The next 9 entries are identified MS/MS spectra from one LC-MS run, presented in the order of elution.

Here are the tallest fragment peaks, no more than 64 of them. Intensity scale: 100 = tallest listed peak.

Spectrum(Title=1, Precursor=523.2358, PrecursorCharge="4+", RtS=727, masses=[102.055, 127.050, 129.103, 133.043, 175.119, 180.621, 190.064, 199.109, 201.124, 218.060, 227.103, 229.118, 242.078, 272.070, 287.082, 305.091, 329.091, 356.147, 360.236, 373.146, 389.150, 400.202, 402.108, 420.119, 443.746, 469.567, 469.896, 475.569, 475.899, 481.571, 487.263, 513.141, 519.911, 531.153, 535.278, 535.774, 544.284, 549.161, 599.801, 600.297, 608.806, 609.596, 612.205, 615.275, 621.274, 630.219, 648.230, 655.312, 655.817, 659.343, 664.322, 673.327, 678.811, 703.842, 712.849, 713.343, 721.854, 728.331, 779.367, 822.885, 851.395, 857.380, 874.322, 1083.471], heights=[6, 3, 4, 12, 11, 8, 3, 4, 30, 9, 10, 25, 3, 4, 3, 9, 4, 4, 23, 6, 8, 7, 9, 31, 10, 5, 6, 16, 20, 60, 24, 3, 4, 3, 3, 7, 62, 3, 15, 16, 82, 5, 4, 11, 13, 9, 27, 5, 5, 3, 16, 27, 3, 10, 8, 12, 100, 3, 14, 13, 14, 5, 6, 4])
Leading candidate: VEC(+57.02)GSDPEENSARSPDGKR
Confidence: 99%
Lower-ranked matches: none in contention
Calculated monoisotopic mass: 2088.9131 Da
Observed mass: 2088.914 Da
Fragment assignments: y13²⁺ 721.854, y11²⁺ 608.806, y10²⁺ 544.284, y13³⁺ 481.571, int. C(+57.02)GSD 420.119, a2 201.124, b6 648.230, y12²⁺ 673.327, b2 229.118, y9²⁺ 487.263, y3 360.236, y11-NH3²⁺ 600.297, y12-H2O²⁺ 664.322, y11-H2O²⁺ 599.801, y16²⁺ 851.395, y14²⁺ 779.367, y17³⁺ 621.274, y15²⁺ 822.885, immonium C(cam) 133.043, y13-NH3²⁺ 713.343, y1 175.119, y8²⁺ 443.746, int. PE 227.103, int. C(+57.02)G 218.060, int. C(+57.02)GS 305.091, b6-H2O 630.219, b3 389.150, y3²⁺ 180.621, y13-H2O²⁺ 712.849, y10-NH3²⁺ 535.774, b8 874.322, immonium E 102.055, int. PE-CO 199.109, y14³⁺ 519.911, int. PEE 356.147, y6 659.343, y10-H2O²⁺ 535.278, int. C(+57.02)GS-H2O 287.082, int. C(+57.02)G-CO 190.064

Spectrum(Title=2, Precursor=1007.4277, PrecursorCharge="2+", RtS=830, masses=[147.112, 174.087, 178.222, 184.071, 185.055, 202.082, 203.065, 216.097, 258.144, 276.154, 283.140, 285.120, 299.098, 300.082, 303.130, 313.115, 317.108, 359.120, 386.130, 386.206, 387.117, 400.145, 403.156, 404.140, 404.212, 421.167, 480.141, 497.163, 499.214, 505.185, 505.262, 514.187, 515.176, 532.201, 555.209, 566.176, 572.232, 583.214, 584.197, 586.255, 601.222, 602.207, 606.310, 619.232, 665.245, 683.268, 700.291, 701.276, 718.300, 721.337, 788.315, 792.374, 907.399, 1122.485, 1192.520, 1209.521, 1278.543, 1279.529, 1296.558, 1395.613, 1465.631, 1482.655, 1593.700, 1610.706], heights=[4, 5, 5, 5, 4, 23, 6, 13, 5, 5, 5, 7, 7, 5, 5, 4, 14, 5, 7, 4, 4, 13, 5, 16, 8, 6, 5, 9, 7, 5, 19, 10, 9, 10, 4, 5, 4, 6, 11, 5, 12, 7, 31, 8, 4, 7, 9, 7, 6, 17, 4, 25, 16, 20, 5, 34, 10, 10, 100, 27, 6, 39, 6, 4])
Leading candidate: NSDSQSVSSNTDADTTQEK
Confidence: 99%
Lower-ranked matches: none in contention
Calculated monoisotopic mass: 2012.8407 Da
Observed mass: 2012.841 Da
Fragment assignments: y12 1296.558, y14 1482.655, y11 1209.521, y5 606.310, y13 1395.613, y7 792.374, b2 202.082, y10 1122.485, y4 505.262, y6 721.337, y8 907.399, b4 404.140, b3 317.108, int. SQ 216.097, b6-H2O 601.222, y12-H2O 1278.543, b5 532.201, y12-NH3 1279.529, b5-H2O 514.187, b7-H2O 700.291, b5-NH3 515.176, b6 619.232, y3 404.212, b4-H2O 386.130, b7-NH3 701.276, int. SQS-H2O 285.120, b6-NH3 602.207, b3-H2O 299.098, y15-NH3 1593.700, b7 718.300, y14-NH3 1465.631, int. SD 203.065, y2 276.154, b3-NH3 300.082, y2-H2O 258.144, b2-H2O 184.071, int. SQS 303.130, a2 174.087, y3-H2O 386.206, y1 147.112, y15 1610.706, b2-NH3 185.055, b4-NH3 387.117

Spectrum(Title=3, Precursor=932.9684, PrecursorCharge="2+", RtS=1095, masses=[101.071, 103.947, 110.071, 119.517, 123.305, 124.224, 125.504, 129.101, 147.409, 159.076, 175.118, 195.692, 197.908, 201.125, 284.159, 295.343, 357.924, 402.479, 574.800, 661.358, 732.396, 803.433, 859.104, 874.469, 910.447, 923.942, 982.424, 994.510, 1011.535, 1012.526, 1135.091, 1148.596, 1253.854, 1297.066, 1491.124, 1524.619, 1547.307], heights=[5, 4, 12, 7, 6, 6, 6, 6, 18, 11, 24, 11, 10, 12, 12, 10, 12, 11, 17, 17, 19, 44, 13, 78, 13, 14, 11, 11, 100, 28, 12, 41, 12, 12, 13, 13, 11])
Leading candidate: TSLGTEQHHAAAAASVASR
Confidence: 90%
Lower-ranked matches: none in contention
Calculated monoisotopic mass: 1863.9187 Da
Observed mass: 1863.922 Da
Fragment assignments: y11 1011.535, y10 874.469, y9 803.433, y12 1148.596, y1 175.118, y8 732.396, y12²⁺ 574.800, y7 661.358, b3-H2O 284.159, immonium H 110.071, int. GT 159.076, y11-NH3 994.510, immonium Q 101.071

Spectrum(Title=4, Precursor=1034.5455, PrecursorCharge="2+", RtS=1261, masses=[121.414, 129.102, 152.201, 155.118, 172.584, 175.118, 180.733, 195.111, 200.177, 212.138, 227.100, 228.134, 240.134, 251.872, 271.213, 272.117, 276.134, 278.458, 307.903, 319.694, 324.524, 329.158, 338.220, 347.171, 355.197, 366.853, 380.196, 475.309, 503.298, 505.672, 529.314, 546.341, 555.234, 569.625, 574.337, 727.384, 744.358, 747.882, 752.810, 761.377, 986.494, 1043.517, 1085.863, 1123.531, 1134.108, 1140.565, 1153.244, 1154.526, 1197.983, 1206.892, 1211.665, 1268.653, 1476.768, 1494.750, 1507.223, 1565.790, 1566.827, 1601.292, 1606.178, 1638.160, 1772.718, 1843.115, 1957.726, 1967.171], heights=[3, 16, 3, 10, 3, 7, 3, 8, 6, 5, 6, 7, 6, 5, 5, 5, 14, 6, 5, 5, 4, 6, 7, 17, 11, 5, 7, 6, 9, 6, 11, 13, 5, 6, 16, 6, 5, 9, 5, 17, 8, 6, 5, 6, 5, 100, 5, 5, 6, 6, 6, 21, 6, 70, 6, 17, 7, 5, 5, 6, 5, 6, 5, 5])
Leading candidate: KVQFAPEKPGPQPSAETTR
Confidence: 90%
Lower-ranked matches: none in contention
Calculated monoisotopic mass: 2067.0749 Da
Observed mass: 2067.076 Da
Fragment assignments: y11 1140.565, y14 1494.750, y12 1268.653, y15 1565.790, int. QFA 347.171, y7 761.377, b5 574.337, int. QF 276.134, a5 546.341, int. PEK 355.197, b4 503.298, y14²⁺ 747.882, y9 986.494, y1 175.118, int. VQ 228.134, b3-H2O 338.220, y10 1043.517, int. PE 227.100, a2 200.177, y11-NH3 1123.531, y14-H2O 1476.768, y7-NH3 744.358

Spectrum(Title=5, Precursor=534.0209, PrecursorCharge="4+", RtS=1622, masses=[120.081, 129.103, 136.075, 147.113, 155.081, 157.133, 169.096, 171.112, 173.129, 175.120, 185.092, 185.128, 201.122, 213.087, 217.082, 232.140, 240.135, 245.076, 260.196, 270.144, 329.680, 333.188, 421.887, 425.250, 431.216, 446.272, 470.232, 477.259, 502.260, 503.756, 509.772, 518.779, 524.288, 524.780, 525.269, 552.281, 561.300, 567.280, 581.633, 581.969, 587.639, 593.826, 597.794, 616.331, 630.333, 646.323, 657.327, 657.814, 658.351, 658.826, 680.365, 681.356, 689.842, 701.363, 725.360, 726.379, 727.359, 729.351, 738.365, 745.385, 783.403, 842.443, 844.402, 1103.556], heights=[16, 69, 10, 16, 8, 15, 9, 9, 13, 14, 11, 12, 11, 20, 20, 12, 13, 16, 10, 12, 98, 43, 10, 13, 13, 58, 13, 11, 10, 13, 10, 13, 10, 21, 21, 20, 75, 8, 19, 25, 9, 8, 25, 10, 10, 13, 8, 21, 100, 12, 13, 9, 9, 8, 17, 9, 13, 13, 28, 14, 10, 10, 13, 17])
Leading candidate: DEKPPLC(+57.02)EKPPPSPDITGR
Confidence: 99%
Lower-ranked matches: none in contention
Calculated monoisotopic mass: 2132.0572 Da
Observed mass: 2132.054 Da
Fragment assignments: y6 658.351, y6²⁺ 329.680, y5 561.300, y4 446.272, y3 333.188, b13²⁺ 738.365, b10²⁺ 597.794, int. PD 213.087, a2 217.082, b2 245.076, y7 745.385, y1 175.120, b11²⁺ 646.323, b6 680.365, y13²⁺ 727.359, b11³⁺ 431.216, y10²⁺ 518.779, b13-H2O²⁺ 729.351, b15²⁺ 844.402, y2 232.140, int. PS 185.092, y17³⁺ 630.333, y10-H2O²⁺ 509.772, y8 842.443, y16³⁺ 587.639, b5 567.280

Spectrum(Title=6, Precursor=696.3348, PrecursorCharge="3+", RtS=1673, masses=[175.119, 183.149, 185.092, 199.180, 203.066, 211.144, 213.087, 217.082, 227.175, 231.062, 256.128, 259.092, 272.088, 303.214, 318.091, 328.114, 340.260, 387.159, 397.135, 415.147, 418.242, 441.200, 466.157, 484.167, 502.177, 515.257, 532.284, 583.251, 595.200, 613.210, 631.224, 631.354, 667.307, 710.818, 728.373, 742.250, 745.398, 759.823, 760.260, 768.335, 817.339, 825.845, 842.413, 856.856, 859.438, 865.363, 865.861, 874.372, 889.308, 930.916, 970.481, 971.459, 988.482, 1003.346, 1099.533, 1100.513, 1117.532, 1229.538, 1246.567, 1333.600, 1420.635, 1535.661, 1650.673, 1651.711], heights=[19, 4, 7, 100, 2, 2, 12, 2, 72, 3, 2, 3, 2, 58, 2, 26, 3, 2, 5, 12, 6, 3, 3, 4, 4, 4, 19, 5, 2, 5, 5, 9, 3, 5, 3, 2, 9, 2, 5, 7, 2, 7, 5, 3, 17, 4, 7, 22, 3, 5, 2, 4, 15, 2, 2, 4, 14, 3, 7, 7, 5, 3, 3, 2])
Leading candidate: IILPDDSSEEENNVNDKR
Confidence: 99%
Lower-ranked matches: none in contention
Calculated monoisotopic mass: 2085.9815 Da
Observed mass: 2085.983 Da
Fragment assignments: a2 199.180, b2 227.175, y2 303.214, int. PDD 328.114, y15²⁺ 874.372, y4 532.284, y1 175.119, y7 859.438, y8 988.482, y9 1117.532, int. PD 213.087, int. PDDS 415.147, y5 631.354, y6 745.398, y10 1246.567, y14²⁺ 825.845, y15-NH3²⁺ 865.861, y11 1333.600, int. PD-CO 185.092, y13²⁺ 768.335, y3 418.242, y12²⁺ 710.818, int. PDDSSE 631.224, y16²⁺ 930.916, y15³⁺ 583.251, y7-NH3 842.413, y12 1420.635, y8-NH3 971.459, y15-H2O²⁺ 865.363, y4-NH3 515.257, int. LP-CO 183.149, int. EEEN 502.177, y13 1535.661, y6-NH3 728.373, y14 1650.673, b3 340.260, int. EE 259.092, y11²⁺ 667.307, int. LPDD 441.200, y10-NH3 1229.538, int. DD 231.062, y14-NH3²⁺ 817.339, y13-NH3²⁺ 759.823, int. LP 211.144, int. SE 217.082, int. DDS 318.091, int. DS 203.066, b9 970.481

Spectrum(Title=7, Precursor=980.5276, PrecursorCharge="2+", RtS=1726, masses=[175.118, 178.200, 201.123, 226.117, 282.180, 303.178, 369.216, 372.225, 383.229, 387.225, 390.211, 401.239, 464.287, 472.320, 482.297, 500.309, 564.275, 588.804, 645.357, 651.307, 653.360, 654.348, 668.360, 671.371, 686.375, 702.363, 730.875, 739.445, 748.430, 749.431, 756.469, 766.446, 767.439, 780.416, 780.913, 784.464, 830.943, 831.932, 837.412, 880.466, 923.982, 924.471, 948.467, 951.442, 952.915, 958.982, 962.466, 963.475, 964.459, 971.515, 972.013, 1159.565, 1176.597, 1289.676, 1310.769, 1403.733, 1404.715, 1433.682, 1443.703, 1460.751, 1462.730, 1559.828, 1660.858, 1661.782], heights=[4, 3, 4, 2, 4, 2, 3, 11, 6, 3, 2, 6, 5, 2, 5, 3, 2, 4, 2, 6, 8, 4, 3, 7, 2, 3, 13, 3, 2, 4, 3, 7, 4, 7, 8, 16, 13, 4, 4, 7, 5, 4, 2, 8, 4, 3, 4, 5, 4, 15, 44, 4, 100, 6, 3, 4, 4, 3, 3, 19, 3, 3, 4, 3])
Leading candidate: ISVTVGNIPKNSVSSSSQR
Confidence: 99%
Lower-ranked matches: none in contention
Calculated monoisotopic mass: 1959.0385 Da
Observed mass: 1959.041 Da
Fragment assignments: y11 1176.597, precursor-NH3²⁺ 972.013, y14 1460.751, b8 784.464, precursor-H2O²⁺ 971.515, y16²⁺ 830.943, y14²⁺ 730.875, y9 951.442, y15²⁺+i 780.913, b7-H2O 653.360, y17²⁺ 880.466, y15²⁺ 780.416, b7 671.371, b8-H2O 766.446, y6 651.307, b4-H2O 383.229, y12 1289.676, b4 401.239, b5-H2O 482.297, y18²⁺ 923.982, y16 1660.858, b2 201.123, y13 1403.733, b7-NH3 654.348, b8-NH3 767.439, y11²⁺ 588.804, y8 837.412, b3-H2O 282.180, y11-NH3 1159.565, y1 175.118, b5 500.309, y14-NH3 1443.703, y15 1559.828, int. SVTV 387.225, y13²⁺ 702.363, y3 390.211, y2 303.178, y12²⁺ 645.357, y5 564.275

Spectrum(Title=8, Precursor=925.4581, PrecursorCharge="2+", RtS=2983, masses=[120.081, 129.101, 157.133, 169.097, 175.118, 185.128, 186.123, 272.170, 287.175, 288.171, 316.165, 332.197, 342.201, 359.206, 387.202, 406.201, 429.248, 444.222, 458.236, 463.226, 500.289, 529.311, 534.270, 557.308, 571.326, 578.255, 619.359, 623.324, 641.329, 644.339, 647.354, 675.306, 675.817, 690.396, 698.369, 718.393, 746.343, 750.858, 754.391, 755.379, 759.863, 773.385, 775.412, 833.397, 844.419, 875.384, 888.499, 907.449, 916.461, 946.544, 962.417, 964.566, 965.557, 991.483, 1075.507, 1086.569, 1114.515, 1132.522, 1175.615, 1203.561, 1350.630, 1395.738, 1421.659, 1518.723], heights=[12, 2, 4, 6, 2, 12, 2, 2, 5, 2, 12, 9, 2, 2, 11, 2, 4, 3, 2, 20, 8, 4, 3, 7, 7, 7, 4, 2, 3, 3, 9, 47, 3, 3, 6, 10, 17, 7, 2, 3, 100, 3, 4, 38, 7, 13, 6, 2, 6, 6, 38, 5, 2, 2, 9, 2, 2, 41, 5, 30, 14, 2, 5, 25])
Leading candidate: ALFPAFAGLSEAPDGGSSR
Confidence: 99%
Lower-ranked matches: none in contention
Calculated monoisotopic mass: 1848.9006 Da
Observed mass: 1848.902 Da
Fragment assignments: y16²⁺ 759.863, y7 675.306, y12 1132.522, y10 962.417, y17²⁺ 833.397, y13 1203.561, y16 1518.723, y5 463.226, y8 746.343, y14 1350.630, y9 875.384, immonium F 120.081, int. FPA 316.165, b2 185.128, int. PAFA 387.202, b7 718.393, y11 1075.507, b6 647.354, b3 332.197, b5 500.289, y16-H2O²⁺ 750.858, y6 578.255, int. PAFAGL 557.308, b9 888.499, int. PA 169.097, b12 1175.615, y15 1421.659, a6 619.359, b4 429.248, a2 157.133, b8 775.412, int. PAFAG 444.222, a7 690.396, y14²⁺ 675.817, b11-H2O 1086.569, y4 406.201, y12-H2O 1114.515, y1 175.118

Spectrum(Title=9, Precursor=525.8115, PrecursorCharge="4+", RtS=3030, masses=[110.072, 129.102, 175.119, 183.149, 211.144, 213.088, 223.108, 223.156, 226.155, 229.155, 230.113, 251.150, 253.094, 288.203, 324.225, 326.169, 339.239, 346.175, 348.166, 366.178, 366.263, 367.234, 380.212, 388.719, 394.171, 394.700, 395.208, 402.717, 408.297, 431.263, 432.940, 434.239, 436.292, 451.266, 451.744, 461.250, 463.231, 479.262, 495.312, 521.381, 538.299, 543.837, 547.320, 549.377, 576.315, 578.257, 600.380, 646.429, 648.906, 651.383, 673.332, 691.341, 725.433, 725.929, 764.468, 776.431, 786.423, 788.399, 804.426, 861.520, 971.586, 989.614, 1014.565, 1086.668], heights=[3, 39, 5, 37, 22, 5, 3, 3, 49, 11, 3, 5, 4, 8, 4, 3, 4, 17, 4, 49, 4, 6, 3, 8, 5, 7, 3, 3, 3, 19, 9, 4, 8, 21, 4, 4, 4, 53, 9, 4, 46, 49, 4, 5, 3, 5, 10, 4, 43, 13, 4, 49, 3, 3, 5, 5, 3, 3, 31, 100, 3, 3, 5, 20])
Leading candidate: IDHIPDLPLPKPLISYIR
Confidence: 99%
Lower-ranked matches: none in contention
Calculated monoisotopic mass: 2099.2143 Da
Observed mass: 2099.217 Da
Fragment assignments: y7 861.520, b4 479.262, b6 691.341, b3 366.178, y9²⁺ 543.837, int. PK 226.155, y4 538.299, y11²⁺ 648.906, int. IP-CO 183.149, b7 804.426, int. IP 211.144, y3 451.266, y9 1086.668, y7²⁺ 431.263, b6²⁺ 346.175, y5 651.383, y10²⁺ 600.380, y11³⁺ 432.940, y8²⁺ 495.312, y2 288.203, int. PLPK 436.292, int. PD 213.088, b9 1014.565, y1 175.119, a7 776.431, y6 764.468, int. PKPLI 549.377, int. HI 251.150, int. DH 253.094, int. PLPKPL 646.429, b4-H2O 461.250, int. DHIP 463.231, y3-NH3 434.239, b3-H2O 348.166, int. LPK 339.239, b6-H2O 673.332, b13²⁺+i 725.929, y8 989.614, int. IPD 326.169, b13²⁺ 725.433, immonium H 110.072, int. HI-CO 223.156, b5 576.315, b7²⁺ 402.717

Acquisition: Sample conditions: run type: standard. Spectra were acquired by HCD fragmentation. Material: synthetic peptides.